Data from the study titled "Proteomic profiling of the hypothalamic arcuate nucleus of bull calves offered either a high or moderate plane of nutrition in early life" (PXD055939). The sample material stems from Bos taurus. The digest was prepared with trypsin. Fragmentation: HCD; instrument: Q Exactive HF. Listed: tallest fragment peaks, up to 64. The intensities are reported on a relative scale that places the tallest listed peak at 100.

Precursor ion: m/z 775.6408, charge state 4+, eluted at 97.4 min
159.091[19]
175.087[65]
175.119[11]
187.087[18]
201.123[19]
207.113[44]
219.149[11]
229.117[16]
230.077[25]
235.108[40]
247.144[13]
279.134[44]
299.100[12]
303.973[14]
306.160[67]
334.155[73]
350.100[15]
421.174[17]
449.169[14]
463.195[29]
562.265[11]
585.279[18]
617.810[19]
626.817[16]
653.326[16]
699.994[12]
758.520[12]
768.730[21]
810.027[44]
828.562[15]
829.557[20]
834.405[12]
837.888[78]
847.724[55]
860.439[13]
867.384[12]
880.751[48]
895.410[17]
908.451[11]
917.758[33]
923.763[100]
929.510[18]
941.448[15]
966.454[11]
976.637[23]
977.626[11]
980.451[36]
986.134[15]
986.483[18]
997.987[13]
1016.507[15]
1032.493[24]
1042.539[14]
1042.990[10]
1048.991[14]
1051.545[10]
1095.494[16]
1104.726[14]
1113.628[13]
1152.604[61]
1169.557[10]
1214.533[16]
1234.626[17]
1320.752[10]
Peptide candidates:
1. SFISM[Oxidation]DVPVLIVN[Deamidated]GKDDVHGVEDELAQR [moderate, 70%]
2. something unlisted [very low, 30%]
Marked peaks: 175.119 is y1+; 207.113 is a2+; 235.108 is b2+; 617.810 is y11-H2O++; 626.817 is y11++; 768.730 is y21+++; 834.405 is y15++; 941.448 is y17++; 997.987 is y18++; 1016.507 is y9+; 1042.539 is b19++; 1152.604 is y21++; 1234.626 is y11-H2O+